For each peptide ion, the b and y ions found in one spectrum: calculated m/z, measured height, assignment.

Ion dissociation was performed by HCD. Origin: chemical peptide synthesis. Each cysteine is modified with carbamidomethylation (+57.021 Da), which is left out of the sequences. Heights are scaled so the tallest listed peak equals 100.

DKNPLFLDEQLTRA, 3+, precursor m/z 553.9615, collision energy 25
230.648 6 y4²⁺
244.129 18 b2
246.156 17 y2
284.658 6 b5²⁺
294.677 10 y5²⁺
347.204 77 y3
358.172 14 b3
416.712 8 y7²⁺
455.225 14 b4
460.288 92 y4
472.248 12 b8²⁺
473.254 22 y8²⁺
546.788 22 y9²⁺
568.309 77 b5
588.346 72 y5
600.798 12 b10²⁺
651.856 20 y11²⁺
708.878 8 y12²⁺
715.377 100 b6
717.389 46 y6
785.915 11 b13²⁺
828.461 17 b7
832.416 89 y7
943.488 20 b8
945.500 25 y8
1072.531 11 b9
1092.568 19 y9

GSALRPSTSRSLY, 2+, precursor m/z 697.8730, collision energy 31
145.061 3 b2
182.081 18 y1
216.098 8 b3
295.165 6 y2
329.182 8 b4
382.197 2 y3
455.735 8 y8²⁺
485.283 40 b5
507.278 37 b10²⁺
533.786 9 y9²⁺
538.298 2 y4
550.794 19 b11²⁺
590.328 6 y10²⁺
607.336 30 b12²⁺
625.330 4 y5
625.846 3 y11²⁺
726.378 4 y6
770.416 4 b8
813.410 2 y7
857.448 6 b9
910.463 100 y8
1066.564 3 y9

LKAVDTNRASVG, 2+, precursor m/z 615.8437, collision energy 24
175.108 2 y2
242.186 48 b2
262.140 2 y3
313.223 14 b3
412.292 11 b4
449.759 2 b8²⁺
485.277 6 b9²⁺
489.278 2 y5
527.319 17 b5
528.793 25 b10²⁺
559.302 35 y11²⁺
578.328 48 b11²⁺
603.321 5 y6
628.366 1 b6
704.369 23 y7
819.396 36 y8
898.510 1 b8
918.464 31 y9
969.548 2 b9
989.501 100 y10
1056.580 2 b10

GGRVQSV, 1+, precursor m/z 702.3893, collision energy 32
115.050 4 b2
118.086 12 y1
271.151 100 b3
333.177 40 y3
370.220 36 b4
432.245 4 y4
498.278 28 b5
585.310 28 b6
588.346 8 y5

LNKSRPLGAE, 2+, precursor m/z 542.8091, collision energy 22
148.060 25 y1
219.098 6 y2
228.134 39 b2
276.119 6 y3
356.229 13 b3
405.253 10 b7²⁺
429.246 77 y8²⁺
433.764 8 b8²⁺
443.261 7 b4
469.283 52 b9²⁺
486.267 93 y9²⁺
599.362 24 b5
642.357 15 y6
729.389 100 y7
809.499 10 b7
857.484 65 y8
866.521 6 b8
937.558 11 b9

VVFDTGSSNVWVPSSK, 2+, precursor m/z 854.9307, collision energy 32
147.113 2 y1
199.144 19 b2
234.145 9 y2
321.177 8 y3
418.230 100 y4
461.239 2 b4
517.298 12 y5
619.309 1 b6
703.377 10 y6
802.446 2 y7
907.416 3 b9
916.489 2 y8
1003.521 3 y9
1006.484 5 b10
1090.553 3 y10
1147.574 9 y11
1192.563 1 b11
1248.622 5 y12
1291.632 2 b12
1363.649 5 y13
1510.717 5 y14